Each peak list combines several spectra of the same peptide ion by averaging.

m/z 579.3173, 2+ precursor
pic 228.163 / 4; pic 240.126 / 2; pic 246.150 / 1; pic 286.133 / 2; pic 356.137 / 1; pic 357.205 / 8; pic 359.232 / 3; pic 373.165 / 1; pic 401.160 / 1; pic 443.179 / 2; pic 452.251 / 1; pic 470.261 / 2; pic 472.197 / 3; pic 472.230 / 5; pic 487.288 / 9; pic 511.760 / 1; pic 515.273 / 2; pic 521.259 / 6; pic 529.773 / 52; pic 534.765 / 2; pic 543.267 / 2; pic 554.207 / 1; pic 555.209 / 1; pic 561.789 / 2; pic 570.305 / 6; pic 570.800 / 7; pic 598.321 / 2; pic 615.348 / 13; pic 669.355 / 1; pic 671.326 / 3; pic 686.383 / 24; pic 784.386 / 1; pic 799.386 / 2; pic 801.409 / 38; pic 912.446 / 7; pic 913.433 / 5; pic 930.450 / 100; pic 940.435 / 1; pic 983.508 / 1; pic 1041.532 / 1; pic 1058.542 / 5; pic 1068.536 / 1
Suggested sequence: VKEDAQQLAR, high
Mods: none; Backbone bonds with an ion: 9 of 9
Fragment matches: b2 = 228.163 | y2 = 246.150 | b3 = 357.205 | y3 = 359.232 | KED internal = 373.165 | DAQQ internal = 443.179 | y4-NH3 = 470.261 | b4 = 472.230 | y4 = 487.288 | a5 = 515.273 | y9-NH3++ = 521.259 | y9++ = 529.773 | b5 = 543.267 | precursor-H2O++ = 570.305 | precursor-NH3++ = 570.800 | y5-NH3 = 598.321 | y5 = 615.348 | y6-NH3 = 669.355 | b6 = 671.326 | y6 = 686.383 | y7-NH3 = 784.386 | b7 = 799.386 | y7 = 801.409 | b8 = 912.446 | y8-NH3 = 913.433 | y8 = 930.450 | b9 = 983.508 | y9-NH3 = 1041.532 | y9 = 1058.542

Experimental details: The sample under study is from Zea mays. Fragmentation by CID.